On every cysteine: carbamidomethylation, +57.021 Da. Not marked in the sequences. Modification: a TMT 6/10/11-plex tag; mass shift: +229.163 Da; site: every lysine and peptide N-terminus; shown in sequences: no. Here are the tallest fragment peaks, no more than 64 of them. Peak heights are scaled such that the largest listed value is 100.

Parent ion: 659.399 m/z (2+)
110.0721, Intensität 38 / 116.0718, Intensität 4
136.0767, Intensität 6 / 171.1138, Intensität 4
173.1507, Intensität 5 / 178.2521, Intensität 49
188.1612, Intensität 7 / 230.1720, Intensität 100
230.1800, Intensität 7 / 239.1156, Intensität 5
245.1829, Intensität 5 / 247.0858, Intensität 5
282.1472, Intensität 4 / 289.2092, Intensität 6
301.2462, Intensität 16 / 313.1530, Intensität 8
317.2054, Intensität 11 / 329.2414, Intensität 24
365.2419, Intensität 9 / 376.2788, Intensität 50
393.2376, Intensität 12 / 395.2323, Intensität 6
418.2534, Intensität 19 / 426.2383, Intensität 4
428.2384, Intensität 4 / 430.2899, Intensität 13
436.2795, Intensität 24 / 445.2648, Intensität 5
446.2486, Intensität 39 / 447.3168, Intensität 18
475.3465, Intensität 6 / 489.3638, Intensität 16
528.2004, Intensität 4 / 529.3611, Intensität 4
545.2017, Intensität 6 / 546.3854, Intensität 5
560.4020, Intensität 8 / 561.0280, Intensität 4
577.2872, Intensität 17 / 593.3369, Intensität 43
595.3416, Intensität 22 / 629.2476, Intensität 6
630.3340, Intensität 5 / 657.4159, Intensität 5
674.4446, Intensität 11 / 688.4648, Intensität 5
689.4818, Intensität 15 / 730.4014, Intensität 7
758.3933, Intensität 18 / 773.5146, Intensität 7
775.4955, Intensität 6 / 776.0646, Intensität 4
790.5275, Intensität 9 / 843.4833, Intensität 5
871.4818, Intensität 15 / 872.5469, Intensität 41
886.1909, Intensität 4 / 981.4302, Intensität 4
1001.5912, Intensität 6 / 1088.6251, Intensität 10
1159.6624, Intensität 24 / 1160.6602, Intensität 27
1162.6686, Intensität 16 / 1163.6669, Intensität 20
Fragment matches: 230.1720 tag ion; 289.2092 a1; 313.1530 internal PSQ; 317.2054 b1; 376.2788 y1; 418.2534 a2; 426.2383 internal PSQL; 428.2384 b2-H2O; 430.2899 y2-NH3; 446.2486 b2; 447.3168 y2; 560.4020 y3; 630.3340 b4; 688.4648 y4; 730.4014 a5; 758.3933 b5; 775.4955 y5; 843.4833 a6; 871.4818 b6; 872.5469 y6; 1001.5912 y7
Putative peptide: SEPSQLAK, high, 99%
PTMs: only the fixed ones | Monoisotopic mass: 1316.7706 Da | Intensity explained: 42% | Cleavages seen: 7 of 7 | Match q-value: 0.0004 | Species: Desulfitobacterium hafniense | Neutral mass: 1316.783 Da | Order not fixed by the main ion series: none

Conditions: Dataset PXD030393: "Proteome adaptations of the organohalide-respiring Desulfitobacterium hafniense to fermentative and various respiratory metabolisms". The sample originates from Desulfitobacterium hafniense DCB-2. Digest: trypsin. Instrument: Orbitrap Fusion Lumos; fragmentation: HCD.